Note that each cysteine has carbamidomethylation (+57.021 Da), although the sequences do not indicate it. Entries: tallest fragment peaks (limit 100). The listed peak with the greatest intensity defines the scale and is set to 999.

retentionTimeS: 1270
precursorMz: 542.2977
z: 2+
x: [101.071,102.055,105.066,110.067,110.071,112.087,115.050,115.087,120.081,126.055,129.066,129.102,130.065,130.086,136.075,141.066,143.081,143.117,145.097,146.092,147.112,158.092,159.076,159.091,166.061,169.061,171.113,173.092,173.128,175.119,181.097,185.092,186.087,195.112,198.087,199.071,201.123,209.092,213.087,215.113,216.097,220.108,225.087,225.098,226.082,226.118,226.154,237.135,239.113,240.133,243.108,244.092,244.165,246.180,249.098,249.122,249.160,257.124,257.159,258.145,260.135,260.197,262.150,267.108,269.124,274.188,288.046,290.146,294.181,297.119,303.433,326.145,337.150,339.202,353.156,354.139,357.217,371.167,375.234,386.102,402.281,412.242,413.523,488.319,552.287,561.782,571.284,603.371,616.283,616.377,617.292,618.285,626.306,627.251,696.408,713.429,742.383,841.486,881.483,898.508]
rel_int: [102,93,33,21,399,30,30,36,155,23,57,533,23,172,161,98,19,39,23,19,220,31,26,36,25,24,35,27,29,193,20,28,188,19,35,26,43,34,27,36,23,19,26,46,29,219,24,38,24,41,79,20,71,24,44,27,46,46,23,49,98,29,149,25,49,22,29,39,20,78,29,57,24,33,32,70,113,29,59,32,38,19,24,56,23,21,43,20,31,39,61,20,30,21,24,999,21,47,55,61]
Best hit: GGAGQPQLISR
Confidence: 99%
Formula: C45H78N16O15; Calculated monoisotopic mass: 1082.5833 Da; Error: -2.2 ppm; Intensity explained: 38%; Neutral mass: 1082.581 Da; Stretches of unproven order: none
Explained peaks:
immonium Q: 101.071
immonium R-NH3: 112.087
b2: 115.050
a3: 158.092
y1: 175.119
b3: 186.087
a4: 215.113
b4-H2O: 225.098
b4: 243.108
AGQ internal: 257.124
y2: 262.150
PQL internal: 339.202
b5-H2O: 353.156
b5-NH3: 354.139
y6++: 357.217
b5: 371.167
y3: 375.234
y7-H2O++: 412.242
y4: 488.319
y5: 616.377
y6-NH3: 696.408
y6: 713.429
y7: 841.486
y8-NH3: 881.483
y8: 898.508

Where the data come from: The proteins were cleaved with trypsin. Spectra from Q Exactive HF-X.